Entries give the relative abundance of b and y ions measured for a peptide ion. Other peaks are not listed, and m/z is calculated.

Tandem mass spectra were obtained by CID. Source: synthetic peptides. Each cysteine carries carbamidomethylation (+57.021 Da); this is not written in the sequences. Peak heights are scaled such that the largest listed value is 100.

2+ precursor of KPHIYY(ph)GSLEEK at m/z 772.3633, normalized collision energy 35
659.789 100 y10++
1318.572 39 y10
708.316 33 y11++
1181.513 19 y9
1068.429 18 y8
699.310 13 b11++
1268.571 10 b10
226.155 6 b2
476.298 5 b4
634.789 5 b10++
276.155 4 y2
1397.614 4 b11
518.282 3 y4
591.260 3 y9++
605.314 3 y5
662.336 3 y6
905.365 3 y7
1139.529 3 b9
513.726 2 b8++
570.268 2 b9++
639.361 2 b5
882.391 2 b6
939.412 2 b7
1415.624 2 y11
405.198 1 y3
470.210 1 b7++
1026.444 1 b8

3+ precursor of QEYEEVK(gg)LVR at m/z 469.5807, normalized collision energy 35
315.208 100 y4++
387.271 91 y3
364.742 55 y5++
274.187 54 y2
575.317 33 y8++
629.409 28 y4
429.264 24 y6++
175.119 20 y1
778.325 19 b6
493.785 13 y7++
679.257 10 b5
258.108 6 b2
421.172 5 b3
550.214 4 b4
639.838 4 y9++
510.735 3 b7++
616.812 3 b9++
194.139 2 y3++
567.277 2 b8++
728.478 2 y5

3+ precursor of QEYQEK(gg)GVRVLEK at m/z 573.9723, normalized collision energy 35
488.308 100 y4
586.343 81 y9++
521.822 75 y8++
549.230 75 b4
731.904 49 y11++
400.753 43 y7++
650.373 37 y10++
787.402 20 b12++
258.108 10 b2
421.172 10 b3
722.881 8 b11++
796.426 8 y12++
322.708 7 y5++
372.242 6 y6++
276.155 3 y2
389.239 3 y3
538.754 3 b8++
800.499 3 y7
489.220 2 b7++
644.409 2 y5
678.273 1 b5
743.477 1 y6

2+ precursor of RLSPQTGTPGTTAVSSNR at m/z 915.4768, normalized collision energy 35
841.453 100 b8
989.501 71 y10
1367.728 71 b14
1473.729 47 y15
1655.835 41 b17
1673.845 41 y17
892.448 35 y9
1147.570 35 y12
1248.618 35 y13
1560.761 35 y16
1268.659 29 b13
683.383 18 b6
737.368 18 y15++
740.405 18 b7
1096.575 18 b11
1197.622 18 b12
1454.760 18 b15
357.224 12 b3
446.728 12 y9++
463.226 12 y4
545.778 12 y11++
582.336 12 b5
633.331 12 y6
734.379 12 y7
780.884 12 y16++
1090.549 12 y11
1541.792 12 b16
376.194 6 y3
562.294 6 y5
828.421 6 b17++
835.427 6 y8
837.426 6 y17++

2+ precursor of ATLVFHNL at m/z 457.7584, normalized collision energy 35
530.272 100 y4
629.341 73 y5
742.425 72 y6
371.716 45 y6++
385.245 45 b4
173.092 20 b2
286.176 14 b3
383.204 13 y3
392.211 7 b7++
422.240 7 y7++
532.313 5 b5
669.372 4 b6
783.415 4 b7
246.145 3 y2
843.472 1 y7

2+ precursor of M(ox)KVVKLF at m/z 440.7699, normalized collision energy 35
358.230 100 b6++
166.086 59 y1
715.453 56 b6
375.206 45 b3
276.138 42 b2
605.402 42 y5
506.334 39 y4
279.170 30 y2
367.252 26 y6++
474.274 25 b4
602.369 24 b5
407.265 19 y3
733.497 14 y6
237.641 12 b4++
253.670 2 y4++
301.688 1 b5++

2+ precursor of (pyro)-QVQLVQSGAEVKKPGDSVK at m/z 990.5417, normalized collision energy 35
1378.769 100 b13
602.314 92 y6
339.166 72 b3
730.409 61 y7
551.319 57 b5
452.250 55 b4
1301.706 50 y13
957.573 47 y9
1647.870 43 b16
858.504 41 y8
1214.674 32 y12
766.409 22 b7
1086.615 22 y10
1429.765 19 y14
333.213 18 y3
764.920 17 y15++
894.468 17 b9
824.439 15 b16++
651.357 13 y13++
1528.833 12 y15
715.386 10 y14++
1157.652 10 y11
821.462 9 y16++
867.955 9 b17++
505.262 8 y5
917.489 7 b18++
1122.579 6 b11
448.240 5 y4
679.377 5 b6
885.491 5 y17++
625.841 4 b12++
823.431 4 b8
935.026 4 y18++
1023.511 4 b10
1532.843 4 b15
607.841 3 y12++
689.888 3 b13++
738.414 3 b14++
543.811 2 y10++
1475.822 2 b14
1833.970 1 b18

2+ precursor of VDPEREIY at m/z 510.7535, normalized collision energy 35
403.706 100 y6++
420.217 25 b7++
839.426 20 b7
806.404 18 y6
182.081 12 y1
215.103 7 b2
726.342 7 b6
295.165 6 y2
299.153 3 b5++
709.352 3 y5
363.674 2 b6++
461.219 2 y7++

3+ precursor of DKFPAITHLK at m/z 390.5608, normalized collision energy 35
498.303 100 y4
463.777 72 y8++
559.287 64 b5
611.388 43 y5
527.824 37 y9++
306.197 29 y5++
455.743 28 b8++
249.655 24 y4++
199.132 21 y3++
244.129 21 b2
260.197 21 y2
488.250 17 b4
512.285 14 b9++
397.256 11 y3
147.113 10 y1
682.425 9 y6
280.147 8 b5++
336.689 8 b6++
341.716 8 y6++
672.372 8 b6
391.198 2 b3
773.419 2 b7
779.477 2 y7

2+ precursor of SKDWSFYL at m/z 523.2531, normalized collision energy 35
914.404 100 b7
751.341 73 b6
295.165 64 y2
457.706 59 b7++
830.372 20 y6
604.273 19 b5
517.241 16 b4
442.234 14 y3
216.134 13 b2
715.345 4 y5
302.640 3 b5++
331.161 3 b3
529.266 3 y4

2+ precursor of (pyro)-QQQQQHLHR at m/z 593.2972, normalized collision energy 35
562.321 100 y4
312.178 87 y2
874.417 84 b7
425.262 75 y3
761.333 70 b6
1011.476 61 b8
690.379 49 y5
368.156 32 b3
175.119 22 y1
240.098 22 b2
496.215 21 b4
818.438 21 y6
624.274 16 b5
473.752 8 y7++
506.241 4 b8++
409.723 3 y6++
946.497 3 y7
281.664 1 y4++
437.712 1 b7++

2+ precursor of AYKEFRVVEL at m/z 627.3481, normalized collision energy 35
561.801 100 b9++
510.298 98 y8++
891.493 72 y7
762.451 47 y6
993.552 46 b8
497.279 28 b8++
492.245 25 b4
1019.588 20 y8
591.830 14 y9++
894.483 13 b7
615.382 11 y5
795.415 9 b6
235.108 6 b2
447.745 6 b7++
261.145 5 y2
363.203 4 b3
1122.594 4 b9
360.213 3 y3
639.314 3 b5
398.211 2 b6++
459.281 2 y4

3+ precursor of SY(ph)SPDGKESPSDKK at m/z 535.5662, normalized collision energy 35
637.815 100 y12++
488.259 56 y9++
331.069 45 b2
665.745 37 b12++
630.181 29 b5
418.101 27 b3
516.190 23 b9++
275.208 20 y2
515.154 20 b4
594.299 20 y11++
759.330 17 y13++
661.352 10 y6
574.320 9 y5
472.673 8 b8++
477.267 8 y4
729.793 7 b13++
790.394 6 y7
395.701 5 y7++
390.235 4 y3
459.748 4 y8++
564.716 4 b10++
687.202 4 b6
545.772 3 y10++
608.232 2 b11++
408.152 1 b7++
944.340 1 b8
975.511 1 y9
1031.372 1 b9

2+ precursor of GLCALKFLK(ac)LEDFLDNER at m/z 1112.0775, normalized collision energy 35
1580.796 100 y12
793.384 93 y6
1320.643 92 y10
1037.453 83 y8
1150.537 76 y9
1433.727 68 y11
1430.771 60 b12
908.411 49 y7
903.512 48 b8
1073.618 44 b9
418.204 37 y3
1186.702 35 b10
1805.951 35 b15
790.428 31 b7
1315.744 31 b11
1708.891 28 y13
854.949 25 y13++
533.231 21 y4
515.265 19 b5
1027.025 14 y16++
947.009 13 y15++
402.181 12 b4
646.315 12 y5
1577.840 11 b13
643.360 9 b6
1083.567 9 y17++
1690.924 9 b14
911.491 8 y14++
845.965 7 b14++
960.500 6 b16++
1821.974 6 y14
331.143 4 b3
1025.022 4 b17++
717.367 3 y11++
1919.994 3 b16
537.312 2 b9++
660.825 2 y10++
789.423 2 b13++
593.854 1 b10++
658.376 1 b11++
1893.012 1 y15